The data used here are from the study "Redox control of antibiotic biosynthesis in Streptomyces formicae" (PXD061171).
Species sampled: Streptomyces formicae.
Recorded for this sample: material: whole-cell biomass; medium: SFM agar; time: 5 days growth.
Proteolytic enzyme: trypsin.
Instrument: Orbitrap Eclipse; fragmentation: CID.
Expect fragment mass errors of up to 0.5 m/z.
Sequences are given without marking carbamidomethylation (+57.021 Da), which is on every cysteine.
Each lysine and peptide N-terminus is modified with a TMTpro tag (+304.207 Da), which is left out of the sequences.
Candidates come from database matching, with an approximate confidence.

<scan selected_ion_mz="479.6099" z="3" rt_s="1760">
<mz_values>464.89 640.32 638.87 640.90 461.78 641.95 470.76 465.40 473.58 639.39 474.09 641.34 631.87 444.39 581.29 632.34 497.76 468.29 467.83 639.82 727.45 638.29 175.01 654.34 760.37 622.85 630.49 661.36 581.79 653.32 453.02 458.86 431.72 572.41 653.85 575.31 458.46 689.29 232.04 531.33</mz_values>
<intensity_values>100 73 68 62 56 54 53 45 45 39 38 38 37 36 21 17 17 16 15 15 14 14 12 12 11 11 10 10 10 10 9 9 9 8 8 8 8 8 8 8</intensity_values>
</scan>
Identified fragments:
175.01	y1
431.72	b5 2+
473.58	prec-H2O 3+
474.09	y4
572.41	b8-H2O 2+
575.31	y5
581.29	b8 2+
622.85	b9-H2O 2+
631.87	b9 2+
689.29	y6
Hits:
1. RSVTNTPTTR [near certain, 99%]
Modified residues: only the fixed ones
Molecular formula: C53[13C]7H106N18[15N]2O20
Monoisotopic mass: 1435.8068 Da
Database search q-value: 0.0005
Measured neutral mass: 1435.808 Da
Order taken from the database: R1-T4, P7-T8